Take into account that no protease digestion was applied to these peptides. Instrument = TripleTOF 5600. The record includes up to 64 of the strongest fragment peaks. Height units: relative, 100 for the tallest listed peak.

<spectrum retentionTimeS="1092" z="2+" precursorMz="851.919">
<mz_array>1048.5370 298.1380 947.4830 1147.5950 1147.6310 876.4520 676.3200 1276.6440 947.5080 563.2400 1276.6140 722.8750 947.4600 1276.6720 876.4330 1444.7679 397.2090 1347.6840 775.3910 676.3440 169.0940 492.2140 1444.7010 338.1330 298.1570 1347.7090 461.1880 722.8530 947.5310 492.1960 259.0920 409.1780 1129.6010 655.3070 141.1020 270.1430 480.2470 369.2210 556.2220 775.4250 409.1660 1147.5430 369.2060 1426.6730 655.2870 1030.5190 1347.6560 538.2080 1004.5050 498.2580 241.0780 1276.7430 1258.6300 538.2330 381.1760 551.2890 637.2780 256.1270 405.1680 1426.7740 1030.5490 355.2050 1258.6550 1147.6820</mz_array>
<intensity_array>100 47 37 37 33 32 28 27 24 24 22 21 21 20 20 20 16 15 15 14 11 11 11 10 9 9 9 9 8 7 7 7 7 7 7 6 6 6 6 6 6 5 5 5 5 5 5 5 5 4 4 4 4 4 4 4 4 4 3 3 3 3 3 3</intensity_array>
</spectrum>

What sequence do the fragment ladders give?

Precursor at m/z 851.919 and 2+, hence neutral mass 1701.823 Da.

Reading from the C-terminal end, the y series starts at water plus a proton (19.018):
y(n) 405.1680: +386.1502 = an open gap
y(n) 492.1960: +87.0280 = S
y(n) 563.2400: +71.0440 = A
y(n) 676.3200: +113.0800 = L/I
y(n) 775.3910: +99.0710 = V
y(n) 876.4330: +101.0420 = T
y(n) 947.4830: +71.0500 = A
y(n) 1048.5370: +101.0540 = T
y(n) 1147.5950: +99.0580 = V
y(n) 1276.6440: +129.0490 = E
y(n) 1347.6840: +71.0400 = A
From the end of the y ladder to the whole peptide (MH+): 355.15 = an open gap

Take a proton (1.007) as the start and read the b series from the N-terminus:
b2 259.0920: +258.0847 = tentatively E + E
b(n) 556.2220: +297.1300 = an open gap
b(n) 655.2870: +99.0650 = V

Given the precursor mass, the b ion at 259.0920 and the y ion at 1347.6840 break bonds that are 97.06 apart: P

Result: <258.0847>PAEVTATVLAS<386.1502>, incomplete where a mass is shown. Each L may be isoleucine.

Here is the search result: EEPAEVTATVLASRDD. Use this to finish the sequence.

EE weighs 258.085, for the gap of 258.0847.
RDD weighs 386.155, for the gap of 386.1502.
Peptide mass: 1701.806 Da (calculated).

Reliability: 0.99
Peaks accounted for:
m/z 405.17: y3
m/z 492.20: y4
m/z 563.24: y5
m/z 676.32: y6
m/z 775.39: y7
m/z 876.43: y8
m/z 947.48: y9
m/z 1048.54: y10
m/z 1147.60: y11
m/z 1276.64: y12
m/z 1347.68: y13
m/z 1444.70: y14
m/z 722.88: y14++
m/z 259.09: b2
m/z 556.22: b5
m/z 655.29: b6
m/z 1030.52: y10-H2O
m/z 1129.60: y11-H2O
m/z 1258.63: y12-H2O
m/z 1426.67: y14-H2O
m/z 241.08: b2-H2O
m/z 338.13: b3-H2O
m/z 409.17: b4-H2O
m/z 538.21: b5-H2O
m/z 637.28: b6-H2O
m/z 141.10: int PA-CO
m/z 169.09: int PA
m/z 298.14: int EPA
m/z 397.21: int PAEV
m/z 498.26: int PAEVT